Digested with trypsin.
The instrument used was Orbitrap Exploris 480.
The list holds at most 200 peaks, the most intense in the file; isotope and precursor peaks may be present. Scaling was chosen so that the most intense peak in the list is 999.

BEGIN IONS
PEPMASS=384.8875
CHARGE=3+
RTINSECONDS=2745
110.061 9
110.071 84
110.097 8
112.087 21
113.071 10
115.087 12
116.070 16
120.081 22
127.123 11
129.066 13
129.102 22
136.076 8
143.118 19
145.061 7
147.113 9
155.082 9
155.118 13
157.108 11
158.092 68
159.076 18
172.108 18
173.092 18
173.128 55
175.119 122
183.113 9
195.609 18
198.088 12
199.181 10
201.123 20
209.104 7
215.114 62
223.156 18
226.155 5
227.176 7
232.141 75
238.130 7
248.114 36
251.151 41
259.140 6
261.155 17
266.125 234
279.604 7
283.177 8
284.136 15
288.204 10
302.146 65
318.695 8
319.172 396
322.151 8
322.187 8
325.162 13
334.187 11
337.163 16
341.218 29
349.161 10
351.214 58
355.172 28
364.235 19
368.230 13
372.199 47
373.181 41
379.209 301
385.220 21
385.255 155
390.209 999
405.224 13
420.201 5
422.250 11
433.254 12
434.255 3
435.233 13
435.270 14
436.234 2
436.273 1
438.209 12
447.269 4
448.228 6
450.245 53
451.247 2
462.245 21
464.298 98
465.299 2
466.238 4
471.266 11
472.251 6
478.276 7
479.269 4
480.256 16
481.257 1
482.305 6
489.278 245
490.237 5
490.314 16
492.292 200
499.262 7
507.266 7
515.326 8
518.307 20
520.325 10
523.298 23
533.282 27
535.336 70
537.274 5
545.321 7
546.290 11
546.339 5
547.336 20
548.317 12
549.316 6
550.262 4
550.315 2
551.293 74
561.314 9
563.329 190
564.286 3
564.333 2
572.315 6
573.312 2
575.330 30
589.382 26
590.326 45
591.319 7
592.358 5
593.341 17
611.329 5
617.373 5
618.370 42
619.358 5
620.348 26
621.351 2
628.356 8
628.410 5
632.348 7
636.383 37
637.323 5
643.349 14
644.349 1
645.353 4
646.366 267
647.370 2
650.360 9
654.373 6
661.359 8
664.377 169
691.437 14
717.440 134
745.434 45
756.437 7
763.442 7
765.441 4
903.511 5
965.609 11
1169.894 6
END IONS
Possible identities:
1) GAHLIATVASGR [99%]
Modified residues: none
Chemical formula: C49H85N17O15
Monoisotopic mass: 1151.6411 Da
Precursor error: -0.4 ppm
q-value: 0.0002
Observed mass: 1151.641 Da
Cleavage: one end was not made by the enzyme
Ion assignments:
  110.071 H immonium
  112.087 R-NH3 immonium
  129.066 b2
  145.061 int. SG
  155.082 int. AT-H2O
  157.108 y1-H2O
  158.092 y1-NH3
  159.076 int. AS
  173.092 int. AT
  173.128 int. TV-CO
  175.119 y1
  183.113 int. TV-H2O
  195.609 y4++
  199.181 int. LI-CO
  201.123 int. TV
  209.104 int. AH
  215.114 y2-NH3
  223.156 int. HL-CO
  227.176 int. LI
  232.141 y2
  238.130 a3
  248.114 b3-H2O
  251.151 int. HL
  266.125 b3
  302.146 y3-NH3
  319.172 y3
  322.187 int. AHL
  351.214 a4
  364.235 int. HLI
  372.199 y4-H2O
  373.181 y4-NH3
  379.209 b4
  390.209 y4
  435.270 int. AHLI
  436.273 int. AHLI 13C
  464.298 a5
  465.299 a5 13C
  471.266 y5-H2O
  472.251 y5-NH3
  489.278 y5
  492.292 b5
  535.336 a6
  545.321 b6-H2O
  548.317 y11++
  563.329 b6
  564.333 b6 13C
  572.315 y6-H2O
  590.326 y6
  636.383 a7
  643.349 y7-H2O
  644.349 y7-H2O 13C
  646.366 b7-H2O
  647.370 b7-H2O 13C
  661.359 y7
  664.377 b7
  745.434 b8-H2O
  756.437 y8-H2O
  763.442 b8
  903.511 b10-H2O